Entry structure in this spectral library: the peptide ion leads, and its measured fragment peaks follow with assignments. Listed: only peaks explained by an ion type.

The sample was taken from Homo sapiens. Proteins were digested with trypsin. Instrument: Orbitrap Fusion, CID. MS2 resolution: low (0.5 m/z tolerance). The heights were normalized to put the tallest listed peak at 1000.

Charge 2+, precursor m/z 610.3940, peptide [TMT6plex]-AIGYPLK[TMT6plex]
273.32 / 166 "a1"
301.31 / 447 "b1"
376.36 / 359 "y1"
377.39 / 38 "y1+i"
386.34 / 137 "a2"
414.41 / 391 "b2"
415.46 / 35 "b2+i"
471.39 / 451 "b3"
489.35 / 74 "y2"
586.46 / 1000 "y3"
587.55 / 154 "y3+i"
601.64 / 149 "p-H2O²⁺"
634.41 / 575 "b4"
635.39 / 84 "b4+i"
806.50 / 703 "y5"
816.65 / 44 "a6"
844.56 / 158 "b6"
919.74 / 410 "y6"
Confidence: 99%